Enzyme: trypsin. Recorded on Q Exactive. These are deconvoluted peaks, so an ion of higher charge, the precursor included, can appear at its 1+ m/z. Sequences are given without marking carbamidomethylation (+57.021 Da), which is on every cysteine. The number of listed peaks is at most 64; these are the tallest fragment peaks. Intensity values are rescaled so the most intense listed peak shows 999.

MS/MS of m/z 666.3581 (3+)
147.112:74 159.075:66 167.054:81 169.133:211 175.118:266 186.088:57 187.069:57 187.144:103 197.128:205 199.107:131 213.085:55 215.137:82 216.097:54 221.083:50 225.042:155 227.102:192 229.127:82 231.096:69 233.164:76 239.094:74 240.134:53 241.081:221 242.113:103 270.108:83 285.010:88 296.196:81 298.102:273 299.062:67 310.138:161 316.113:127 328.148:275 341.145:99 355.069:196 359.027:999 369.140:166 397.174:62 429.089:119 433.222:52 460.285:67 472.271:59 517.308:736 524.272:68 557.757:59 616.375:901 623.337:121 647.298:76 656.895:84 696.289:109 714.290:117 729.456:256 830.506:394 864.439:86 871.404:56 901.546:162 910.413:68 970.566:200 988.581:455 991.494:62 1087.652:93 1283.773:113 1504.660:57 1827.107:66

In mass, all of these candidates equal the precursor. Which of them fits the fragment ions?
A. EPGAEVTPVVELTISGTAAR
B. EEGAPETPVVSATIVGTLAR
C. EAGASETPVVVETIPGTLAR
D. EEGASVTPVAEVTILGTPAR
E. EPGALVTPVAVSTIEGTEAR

B, i.e. EEGAPETPVVSATIVGTLAR.

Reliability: 0.99
Interpreted peaks:
  159.075 internal SA
  169.133 internal PV-CO
  175.118 y1
  187.069 internal EG
  187.144 internal TI-CO
  197.128 internal PV
  199.107 internal TP
  215.137 internal TI
  227.102 internal PE
  229.127 y2-NH3
  231.096 a2
  241.081 b2-H2O
  296.196 internal PVV
  298.102 b3-H2O
  310.138 internal PET-H2O
  316.113 b3
  328.148 internal PET
  369.140 b4-H2O
  460.285 y4
  517.308 y5
  524.272 internal PETPV
  616.375 y6
  623.337 y19+++
  696.289 b7-H2O
  714.290 b7
  729.456 y7
  830.506 y8
  901.546 y9
  910.413 b9
  970.566 y10-H2O
  988.581 y10
  1087.652 y11
  1283.773 y13